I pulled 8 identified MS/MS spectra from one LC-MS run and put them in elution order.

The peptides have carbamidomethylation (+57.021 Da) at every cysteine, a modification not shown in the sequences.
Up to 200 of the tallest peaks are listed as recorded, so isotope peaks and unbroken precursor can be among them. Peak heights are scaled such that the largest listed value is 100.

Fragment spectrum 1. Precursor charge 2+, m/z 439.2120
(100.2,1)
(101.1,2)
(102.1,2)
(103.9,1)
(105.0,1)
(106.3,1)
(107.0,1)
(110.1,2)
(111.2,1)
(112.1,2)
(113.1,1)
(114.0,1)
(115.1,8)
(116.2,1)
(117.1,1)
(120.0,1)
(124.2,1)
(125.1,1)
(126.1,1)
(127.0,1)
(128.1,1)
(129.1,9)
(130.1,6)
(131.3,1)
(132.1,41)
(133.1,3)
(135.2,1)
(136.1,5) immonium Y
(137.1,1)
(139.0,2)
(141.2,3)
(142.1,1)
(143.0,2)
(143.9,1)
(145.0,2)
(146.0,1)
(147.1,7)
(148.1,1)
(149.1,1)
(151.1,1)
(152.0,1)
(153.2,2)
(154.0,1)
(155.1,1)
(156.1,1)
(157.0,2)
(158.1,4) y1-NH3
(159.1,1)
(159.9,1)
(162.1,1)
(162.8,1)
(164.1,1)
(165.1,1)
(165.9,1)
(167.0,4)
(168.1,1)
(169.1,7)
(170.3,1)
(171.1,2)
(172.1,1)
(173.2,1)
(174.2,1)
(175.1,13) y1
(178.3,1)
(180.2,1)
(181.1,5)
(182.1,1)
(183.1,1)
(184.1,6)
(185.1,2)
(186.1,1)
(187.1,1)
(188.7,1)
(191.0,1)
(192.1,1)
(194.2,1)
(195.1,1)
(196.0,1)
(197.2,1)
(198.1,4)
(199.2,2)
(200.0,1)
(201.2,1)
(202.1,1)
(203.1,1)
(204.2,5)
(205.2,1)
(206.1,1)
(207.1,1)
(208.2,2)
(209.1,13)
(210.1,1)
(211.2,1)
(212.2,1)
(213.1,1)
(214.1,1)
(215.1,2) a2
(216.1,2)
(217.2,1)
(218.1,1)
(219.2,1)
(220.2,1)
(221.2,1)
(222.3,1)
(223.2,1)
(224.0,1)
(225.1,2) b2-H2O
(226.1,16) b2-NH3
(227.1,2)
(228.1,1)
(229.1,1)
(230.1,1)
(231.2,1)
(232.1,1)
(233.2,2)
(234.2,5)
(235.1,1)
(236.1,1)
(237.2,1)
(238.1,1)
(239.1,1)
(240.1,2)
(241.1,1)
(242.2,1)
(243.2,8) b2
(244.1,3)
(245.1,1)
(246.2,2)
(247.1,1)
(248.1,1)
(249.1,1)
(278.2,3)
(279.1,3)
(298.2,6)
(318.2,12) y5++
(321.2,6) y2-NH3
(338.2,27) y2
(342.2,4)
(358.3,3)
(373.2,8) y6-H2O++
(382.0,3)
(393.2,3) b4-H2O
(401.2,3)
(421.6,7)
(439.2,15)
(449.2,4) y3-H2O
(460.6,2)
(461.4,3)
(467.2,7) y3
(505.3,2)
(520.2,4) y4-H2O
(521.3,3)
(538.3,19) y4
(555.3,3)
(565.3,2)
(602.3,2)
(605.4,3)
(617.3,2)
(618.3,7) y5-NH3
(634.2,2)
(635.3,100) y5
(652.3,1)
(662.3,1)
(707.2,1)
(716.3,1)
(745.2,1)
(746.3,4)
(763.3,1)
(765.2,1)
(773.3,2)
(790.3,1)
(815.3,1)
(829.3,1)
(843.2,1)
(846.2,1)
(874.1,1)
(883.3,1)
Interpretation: NQPAEYR
Match confidence: firm
Mods: none
Calculated mass: 876.4090 Da
Explained intensity: 45%
Backbone bonds with an ion: 5 of 6
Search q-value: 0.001
Observed mass: 876.409 Da

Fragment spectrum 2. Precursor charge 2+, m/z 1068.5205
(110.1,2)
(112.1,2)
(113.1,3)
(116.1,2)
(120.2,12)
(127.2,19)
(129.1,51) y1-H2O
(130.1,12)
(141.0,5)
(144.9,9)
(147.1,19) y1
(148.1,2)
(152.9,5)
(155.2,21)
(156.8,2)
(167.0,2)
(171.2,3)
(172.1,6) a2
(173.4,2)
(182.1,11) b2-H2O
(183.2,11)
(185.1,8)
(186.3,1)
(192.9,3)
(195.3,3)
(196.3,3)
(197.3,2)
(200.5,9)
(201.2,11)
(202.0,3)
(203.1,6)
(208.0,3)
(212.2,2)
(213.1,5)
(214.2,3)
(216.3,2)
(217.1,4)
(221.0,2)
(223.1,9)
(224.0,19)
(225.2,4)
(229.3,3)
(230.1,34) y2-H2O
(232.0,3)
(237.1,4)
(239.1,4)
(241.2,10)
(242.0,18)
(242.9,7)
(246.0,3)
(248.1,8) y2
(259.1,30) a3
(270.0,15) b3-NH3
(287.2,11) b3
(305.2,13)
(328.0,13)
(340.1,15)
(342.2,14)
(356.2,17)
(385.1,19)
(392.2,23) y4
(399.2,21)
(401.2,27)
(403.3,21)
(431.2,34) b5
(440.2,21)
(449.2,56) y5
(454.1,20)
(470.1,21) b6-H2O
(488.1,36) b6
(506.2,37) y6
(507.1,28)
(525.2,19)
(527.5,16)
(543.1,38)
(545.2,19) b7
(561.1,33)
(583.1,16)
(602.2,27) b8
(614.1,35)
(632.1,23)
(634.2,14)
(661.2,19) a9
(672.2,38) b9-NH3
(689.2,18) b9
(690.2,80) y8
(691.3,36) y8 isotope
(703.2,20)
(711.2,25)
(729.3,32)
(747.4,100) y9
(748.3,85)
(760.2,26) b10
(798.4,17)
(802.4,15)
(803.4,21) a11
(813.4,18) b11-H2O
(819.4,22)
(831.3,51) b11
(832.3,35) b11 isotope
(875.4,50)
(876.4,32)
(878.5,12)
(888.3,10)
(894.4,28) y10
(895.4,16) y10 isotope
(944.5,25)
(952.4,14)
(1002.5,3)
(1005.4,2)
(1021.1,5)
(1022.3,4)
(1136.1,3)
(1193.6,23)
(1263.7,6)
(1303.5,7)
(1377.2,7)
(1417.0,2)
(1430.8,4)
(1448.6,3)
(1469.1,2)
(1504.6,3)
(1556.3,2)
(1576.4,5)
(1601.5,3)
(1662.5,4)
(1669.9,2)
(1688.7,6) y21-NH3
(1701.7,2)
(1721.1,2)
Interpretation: KASGSGGGSAALGPSGFGPSGGSGTK
Match confidence: firm
Mods: none
Calculated mass: 2135.0243 Da
Explained intensity: 45%
Backbone bonds with an ion: 16 of 25
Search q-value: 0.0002
Observed mass: 2135.026 Da

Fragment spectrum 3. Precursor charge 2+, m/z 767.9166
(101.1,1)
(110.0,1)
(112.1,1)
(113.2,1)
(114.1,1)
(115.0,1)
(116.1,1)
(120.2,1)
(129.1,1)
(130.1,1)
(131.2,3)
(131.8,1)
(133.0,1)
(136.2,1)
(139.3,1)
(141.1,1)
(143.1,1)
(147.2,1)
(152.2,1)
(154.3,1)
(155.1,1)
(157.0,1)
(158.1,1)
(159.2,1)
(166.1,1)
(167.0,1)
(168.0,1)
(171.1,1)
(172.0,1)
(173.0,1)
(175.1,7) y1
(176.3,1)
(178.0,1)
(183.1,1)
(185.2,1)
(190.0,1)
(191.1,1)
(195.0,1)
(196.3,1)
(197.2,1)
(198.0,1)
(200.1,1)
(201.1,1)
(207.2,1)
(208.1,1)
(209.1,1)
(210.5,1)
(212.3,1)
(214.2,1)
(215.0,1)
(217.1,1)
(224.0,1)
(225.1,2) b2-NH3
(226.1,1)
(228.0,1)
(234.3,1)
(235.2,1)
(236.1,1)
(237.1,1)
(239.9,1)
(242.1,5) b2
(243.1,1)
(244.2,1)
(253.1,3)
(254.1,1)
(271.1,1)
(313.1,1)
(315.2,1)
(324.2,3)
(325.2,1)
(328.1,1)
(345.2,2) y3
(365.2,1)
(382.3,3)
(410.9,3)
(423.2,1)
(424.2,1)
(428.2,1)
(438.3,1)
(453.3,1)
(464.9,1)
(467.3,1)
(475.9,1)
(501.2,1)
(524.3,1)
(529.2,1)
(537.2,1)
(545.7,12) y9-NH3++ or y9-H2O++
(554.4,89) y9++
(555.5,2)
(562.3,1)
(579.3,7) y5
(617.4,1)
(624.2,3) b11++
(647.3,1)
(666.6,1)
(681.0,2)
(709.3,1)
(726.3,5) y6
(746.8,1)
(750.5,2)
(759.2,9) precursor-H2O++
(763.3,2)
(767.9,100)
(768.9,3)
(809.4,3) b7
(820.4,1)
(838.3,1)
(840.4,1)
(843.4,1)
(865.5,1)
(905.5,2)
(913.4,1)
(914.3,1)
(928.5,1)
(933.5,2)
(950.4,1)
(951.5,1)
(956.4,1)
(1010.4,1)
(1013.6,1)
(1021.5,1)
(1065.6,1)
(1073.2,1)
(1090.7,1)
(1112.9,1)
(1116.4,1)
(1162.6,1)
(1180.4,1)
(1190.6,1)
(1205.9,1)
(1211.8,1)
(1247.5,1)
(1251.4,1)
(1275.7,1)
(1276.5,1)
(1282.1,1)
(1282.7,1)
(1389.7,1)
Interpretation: LQADPQRFPHGIR
Match confidence: firm
Mods: none
Calculated mass: 1533.8164 Da
Explained intensity: 45%
Backbone bonds with an ion: 7 of 12
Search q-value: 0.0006
Observed mass: 1533.819 Da

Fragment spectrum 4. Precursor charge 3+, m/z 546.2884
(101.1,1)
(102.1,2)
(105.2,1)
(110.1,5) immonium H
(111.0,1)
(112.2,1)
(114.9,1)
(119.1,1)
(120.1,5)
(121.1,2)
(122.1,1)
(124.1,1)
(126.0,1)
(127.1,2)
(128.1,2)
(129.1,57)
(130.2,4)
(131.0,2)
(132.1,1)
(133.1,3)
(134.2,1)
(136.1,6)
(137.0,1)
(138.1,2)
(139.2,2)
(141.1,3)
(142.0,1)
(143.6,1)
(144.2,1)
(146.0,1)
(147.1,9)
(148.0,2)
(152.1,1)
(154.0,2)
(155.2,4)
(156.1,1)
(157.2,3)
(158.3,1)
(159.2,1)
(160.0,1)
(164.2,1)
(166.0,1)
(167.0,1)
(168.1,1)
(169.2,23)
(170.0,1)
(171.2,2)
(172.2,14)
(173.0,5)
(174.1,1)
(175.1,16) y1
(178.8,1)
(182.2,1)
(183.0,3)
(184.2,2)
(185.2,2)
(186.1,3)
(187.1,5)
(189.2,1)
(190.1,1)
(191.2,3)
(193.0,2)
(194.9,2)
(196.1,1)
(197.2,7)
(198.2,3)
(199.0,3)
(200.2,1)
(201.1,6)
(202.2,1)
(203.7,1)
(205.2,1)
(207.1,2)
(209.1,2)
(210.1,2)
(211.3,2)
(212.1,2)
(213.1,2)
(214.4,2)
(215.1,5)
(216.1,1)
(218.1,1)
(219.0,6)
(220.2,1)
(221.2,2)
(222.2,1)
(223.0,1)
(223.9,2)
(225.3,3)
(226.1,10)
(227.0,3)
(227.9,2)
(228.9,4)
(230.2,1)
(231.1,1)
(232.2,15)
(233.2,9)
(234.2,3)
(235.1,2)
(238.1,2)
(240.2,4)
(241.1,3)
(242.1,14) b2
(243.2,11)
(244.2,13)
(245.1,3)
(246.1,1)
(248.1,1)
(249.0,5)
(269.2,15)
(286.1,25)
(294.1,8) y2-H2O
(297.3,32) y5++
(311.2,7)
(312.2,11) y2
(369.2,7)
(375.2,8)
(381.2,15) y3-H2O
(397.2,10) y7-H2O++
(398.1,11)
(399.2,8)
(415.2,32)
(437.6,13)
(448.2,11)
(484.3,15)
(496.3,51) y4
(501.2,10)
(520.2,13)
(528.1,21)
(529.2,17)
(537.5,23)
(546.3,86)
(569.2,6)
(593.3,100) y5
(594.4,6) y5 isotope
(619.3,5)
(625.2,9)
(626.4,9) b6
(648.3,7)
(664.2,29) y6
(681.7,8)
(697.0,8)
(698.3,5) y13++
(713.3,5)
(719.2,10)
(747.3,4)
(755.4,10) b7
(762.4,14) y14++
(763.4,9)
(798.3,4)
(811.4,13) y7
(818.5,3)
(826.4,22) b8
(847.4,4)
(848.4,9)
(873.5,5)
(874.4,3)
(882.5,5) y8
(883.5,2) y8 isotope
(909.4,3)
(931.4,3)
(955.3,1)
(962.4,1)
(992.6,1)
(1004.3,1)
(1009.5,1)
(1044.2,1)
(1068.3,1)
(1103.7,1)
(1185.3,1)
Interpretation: LKLDVGEAM(ox)APPSHR
Match confidence: firm
Mods: oxidation on M9
Calculated mass: 1635.8403 Da
Explained intensity: 33%
Backbone bonds with an ion: 10 of 14
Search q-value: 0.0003
Observed mass: 1635.843 Da

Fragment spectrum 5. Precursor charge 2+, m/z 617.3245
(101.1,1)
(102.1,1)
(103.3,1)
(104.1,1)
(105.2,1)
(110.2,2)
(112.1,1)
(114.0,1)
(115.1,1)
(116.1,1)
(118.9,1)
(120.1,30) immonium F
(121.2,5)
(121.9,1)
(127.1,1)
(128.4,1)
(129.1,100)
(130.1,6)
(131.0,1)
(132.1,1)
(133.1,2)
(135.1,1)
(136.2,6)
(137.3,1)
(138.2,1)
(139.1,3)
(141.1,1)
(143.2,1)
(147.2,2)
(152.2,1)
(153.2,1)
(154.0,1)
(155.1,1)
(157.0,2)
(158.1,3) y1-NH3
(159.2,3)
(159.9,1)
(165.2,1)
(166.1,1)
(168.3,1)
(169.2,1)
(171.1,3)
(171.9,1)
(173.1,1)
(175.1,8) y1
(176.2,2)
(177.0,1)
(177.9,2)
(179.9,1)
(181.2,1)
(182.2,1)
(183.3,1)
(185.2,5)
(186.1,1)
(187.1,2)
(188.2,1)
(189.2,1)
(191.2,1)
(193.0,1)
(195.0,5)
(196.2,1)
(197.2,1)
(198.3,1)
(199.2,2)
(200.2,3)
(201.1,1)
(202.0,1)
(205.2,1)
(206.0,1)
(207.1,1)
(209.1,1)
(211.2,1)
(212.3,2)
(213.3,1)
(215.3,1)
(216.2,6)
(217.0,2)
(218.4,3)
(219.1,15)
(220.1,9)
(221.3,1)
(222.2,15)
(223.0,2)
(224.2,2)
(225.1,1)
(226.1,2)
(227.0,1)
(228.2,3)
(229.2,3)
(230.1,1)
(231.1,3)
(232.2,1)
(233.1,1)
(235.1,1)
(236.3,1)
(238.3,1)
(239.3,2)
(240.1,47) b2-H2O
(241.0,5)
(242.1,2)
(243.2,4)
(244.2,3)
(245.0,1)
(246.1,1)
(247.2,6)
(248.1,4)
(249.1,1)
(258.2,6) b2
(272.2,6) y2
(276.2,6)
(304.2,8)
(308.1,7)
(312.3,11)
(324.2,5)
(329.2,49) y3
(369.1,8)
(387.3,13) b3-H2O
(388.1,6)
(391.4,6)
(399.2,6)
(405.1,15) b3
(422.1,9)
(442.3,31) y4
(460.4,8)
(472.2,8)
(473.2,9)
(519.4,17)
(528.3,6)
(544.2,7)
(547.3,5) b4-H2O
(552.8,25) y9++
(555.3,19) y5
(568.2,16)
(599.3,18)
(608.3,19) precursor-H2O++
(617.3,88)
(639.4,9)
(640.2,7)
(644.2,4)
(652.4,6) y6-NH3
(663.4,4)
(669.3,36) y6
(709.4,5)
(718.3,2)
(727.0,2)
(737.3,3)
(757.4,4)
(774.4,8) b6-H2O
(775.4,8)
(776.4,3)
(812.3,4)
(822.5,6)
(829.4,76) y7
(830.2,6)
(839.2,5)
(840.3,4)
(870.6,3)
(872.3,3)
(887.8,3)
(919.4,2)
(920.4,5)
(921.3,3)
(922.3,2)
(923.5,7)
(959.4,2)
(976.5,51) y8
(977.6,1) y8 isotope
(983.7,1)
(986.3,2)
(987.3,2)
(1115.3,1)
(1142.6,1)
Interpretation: EKFCNLIGPR
Match confidence: firm
Mods: only the fixed ones
Calculated mass: 1232.6336 Da
Explained intensity: 41%
Backbone bonds with an ion: 9 of 9
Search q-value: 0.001
Observed mass: 1232.634 Da

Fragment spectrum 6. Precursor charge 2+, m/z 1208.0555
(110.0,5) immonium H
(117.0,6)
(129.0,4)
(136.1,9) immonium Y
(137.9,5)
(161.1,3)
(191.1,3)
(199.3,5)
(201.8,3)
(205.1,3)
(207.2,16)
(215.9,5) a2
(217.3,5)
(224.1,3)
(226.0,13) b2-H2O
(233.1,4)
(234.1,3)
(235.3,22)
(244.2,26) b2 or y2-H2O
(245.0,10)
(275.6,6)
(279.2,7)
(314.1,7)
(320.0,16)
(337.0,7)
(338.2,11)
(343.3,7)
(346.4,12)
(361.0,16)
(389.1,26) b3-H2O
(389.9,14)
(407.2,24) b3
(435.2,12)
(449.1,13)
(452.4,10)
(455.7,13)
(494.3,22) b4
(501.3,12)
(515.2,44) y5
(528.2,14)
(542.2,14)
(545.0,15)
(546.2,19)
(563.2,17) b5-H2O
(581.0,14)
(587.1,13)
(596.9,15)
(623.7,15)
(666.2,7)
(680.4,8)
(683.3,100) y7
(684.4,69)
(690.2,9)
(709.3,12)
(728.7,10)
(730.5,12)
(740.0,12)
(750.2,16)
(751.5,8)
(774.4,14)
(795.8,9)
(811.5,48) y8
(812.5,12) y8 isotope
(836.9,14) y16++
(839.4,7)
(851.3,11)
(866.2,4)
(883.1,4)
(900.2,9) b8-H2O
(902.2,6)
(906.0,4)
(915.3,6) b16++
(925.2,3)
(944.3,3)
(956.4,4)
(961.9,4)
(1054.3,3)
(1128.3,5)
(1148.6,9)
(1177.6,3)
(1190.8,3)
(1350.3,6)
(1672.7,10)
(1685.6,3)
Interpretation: ENYSSYSSFSSPHMKPAPVGSR
Match confidence: good
Mods: none
Calculated mass: 2414.0961 Da
Explained intensity: 37%
Backbone bonds with an ion: 7 of 21
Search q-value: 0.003
Observed mass: 2414.096 Da

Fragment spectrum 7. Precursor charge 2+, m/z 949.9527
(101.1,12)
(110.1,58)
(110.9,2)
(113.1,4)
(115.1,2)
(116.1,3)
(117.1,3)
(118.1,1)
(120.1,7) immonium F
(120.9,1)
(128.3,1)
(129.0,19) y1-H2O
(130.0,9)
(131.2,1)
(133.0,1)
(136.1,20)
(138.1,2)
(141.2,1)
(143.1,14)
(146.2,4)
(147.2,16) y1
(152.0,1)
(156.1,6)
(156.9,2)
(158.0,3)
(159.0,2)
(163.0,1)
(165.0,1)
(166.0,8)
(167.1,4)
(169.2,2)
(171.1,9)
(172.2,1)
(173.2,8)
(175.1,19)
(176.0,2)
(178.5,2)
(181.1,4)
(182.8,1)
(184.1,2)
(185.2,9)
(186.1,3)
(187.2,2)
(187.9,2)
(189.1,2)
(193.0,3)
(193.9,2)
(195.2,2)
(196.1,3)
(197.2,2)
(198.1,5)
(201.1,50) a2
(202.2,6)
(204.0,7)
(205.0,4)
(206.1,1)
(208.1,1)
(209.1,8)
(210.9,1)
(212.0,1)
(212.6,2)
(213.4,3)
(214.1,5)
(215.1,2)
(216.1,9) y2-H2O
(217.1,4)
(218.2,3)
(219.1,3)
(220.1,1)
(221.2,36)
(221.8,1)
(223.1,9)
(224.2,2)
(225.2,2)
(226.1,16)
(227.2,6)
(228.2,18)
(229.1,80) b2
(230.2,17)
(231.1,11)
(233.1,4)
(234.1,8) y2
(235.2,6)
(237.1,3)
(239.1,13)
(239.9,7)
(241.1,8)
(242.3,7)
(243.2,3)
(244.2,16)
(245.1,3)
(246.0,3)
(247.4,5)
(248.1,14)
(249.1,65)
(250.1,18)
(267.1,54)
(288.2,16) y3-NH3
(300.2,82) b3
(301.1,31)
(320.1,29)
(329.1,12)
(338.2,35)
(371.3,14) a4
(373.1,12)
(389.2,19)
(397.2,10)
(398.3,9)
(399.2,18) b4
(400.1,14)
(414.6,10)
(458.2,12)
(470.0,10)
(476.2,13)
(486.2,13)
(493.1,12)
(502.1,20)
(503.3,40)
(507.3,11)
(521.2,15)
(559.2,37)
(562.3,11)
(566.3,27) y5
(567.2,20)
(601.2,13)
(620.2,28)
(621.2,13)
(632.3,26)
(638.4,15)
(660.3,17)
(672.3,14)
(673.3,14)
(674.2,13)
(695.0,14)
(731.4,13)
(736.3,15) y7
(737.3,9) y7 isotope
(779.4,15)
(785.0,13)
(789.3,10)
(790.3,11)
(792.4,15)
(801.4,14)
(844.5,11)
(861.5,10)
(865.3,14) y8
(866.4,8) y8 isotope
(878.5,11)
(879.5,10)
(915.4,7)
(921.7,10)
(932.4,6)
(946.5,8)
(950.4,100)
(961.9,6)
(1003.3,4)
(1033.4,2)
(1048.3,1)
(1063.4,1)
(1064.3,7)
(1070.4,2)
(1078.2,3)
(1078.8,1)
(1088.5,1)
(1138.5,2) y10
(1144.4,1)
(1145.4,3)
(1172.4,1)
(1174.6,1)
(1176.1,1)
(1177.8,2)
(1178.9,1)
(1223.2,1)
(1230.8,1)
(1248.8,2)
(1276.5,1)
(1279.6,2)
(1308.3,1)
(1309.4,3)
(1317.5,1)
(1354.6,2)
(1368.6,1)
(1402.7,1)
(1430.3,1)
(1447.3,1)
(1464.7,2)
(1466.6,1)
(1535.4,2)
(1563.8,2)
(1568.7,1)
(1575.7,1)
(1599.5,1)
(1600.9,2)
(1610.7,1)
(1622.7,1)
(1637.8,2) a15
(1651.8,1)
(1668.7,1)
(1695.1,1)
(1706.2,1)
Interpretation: DLAVQFSCIEAVNM(ox)ASK
Match confidence: firm
Mods: oxidation on M14
Calculated mass: 1897.8914 Da
Explained intensity: 20%
Backbone bonds with an ion: 9 of 16
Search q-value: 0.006
Observed mass: 1897.891 Da

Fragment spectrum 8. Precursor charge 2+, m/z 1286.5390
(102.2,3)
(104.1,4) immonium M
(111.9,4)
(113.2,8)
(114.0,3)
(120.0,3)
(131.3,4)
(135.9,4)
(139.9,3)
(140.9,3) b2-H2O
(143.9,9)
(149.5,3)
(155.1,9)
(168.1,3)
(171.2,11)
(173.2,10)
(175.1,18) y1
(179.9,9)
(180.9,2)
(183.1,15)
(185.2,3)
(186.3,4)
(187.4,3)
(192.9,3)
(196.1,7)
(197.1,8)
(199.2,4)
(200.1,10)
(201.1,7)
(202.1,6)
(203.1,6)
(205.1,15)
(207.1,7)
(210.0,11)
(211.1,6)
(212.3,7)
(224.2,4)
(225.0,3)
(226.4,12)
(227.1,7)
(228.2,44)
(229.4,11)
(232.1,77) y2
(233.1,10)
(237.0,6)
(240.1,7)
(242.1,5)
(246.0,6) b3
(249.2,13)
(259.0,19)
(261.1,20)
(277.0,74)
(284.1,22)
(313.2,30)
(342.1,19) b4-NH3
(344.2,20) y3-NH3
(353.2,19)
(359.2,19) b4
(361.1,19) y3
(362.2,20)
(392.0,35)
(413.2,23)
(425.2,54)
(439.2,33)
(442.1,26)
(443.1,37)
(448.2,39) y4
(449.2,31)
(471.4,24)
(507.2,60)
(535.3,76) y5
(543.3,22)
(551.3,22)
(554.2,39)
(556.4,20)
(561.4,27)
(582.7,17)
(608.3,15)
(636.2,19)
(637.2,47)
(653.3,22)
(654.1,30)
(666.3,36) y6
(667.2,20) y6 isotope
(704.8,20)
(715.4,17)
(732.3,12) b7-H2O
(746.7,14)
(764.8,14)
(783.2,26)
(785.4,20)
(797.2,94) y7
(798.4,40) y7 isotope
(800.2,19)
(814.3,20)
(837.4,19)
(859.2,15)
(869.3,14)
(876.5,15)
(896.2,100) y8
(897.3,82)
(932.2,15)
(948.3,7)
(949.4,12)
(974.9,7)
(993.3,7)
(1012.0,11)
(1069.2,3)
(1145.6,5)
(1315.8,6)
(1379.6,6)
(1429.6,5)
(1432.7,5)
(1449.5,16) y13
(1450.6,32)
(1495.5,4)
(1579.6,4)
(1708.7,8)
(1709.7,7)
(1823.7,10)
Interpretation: GTSLM(ox)EDDEEPIVEDVMMSSEGR
Match confidence: firm
Mods: oxidation on M5
Calculated mass: 2571.0663 Da
Explained intensity: 28%
Backbone bonds with an ion: 11 of 22
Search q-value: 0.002
Observed mass: 2571.063 Da

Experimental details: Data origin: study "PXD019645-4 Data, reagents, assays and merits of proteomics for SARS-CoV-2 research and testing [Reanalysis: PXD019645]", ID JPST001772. Spectral libraries for DIA and PRM assays of viral proteins were also generated. Proteolytic enzyme: trypsin. MS instrument: Orbitrap Fusion Lumos. Fragment masses are of low resolution, good to about 0.5 m/z.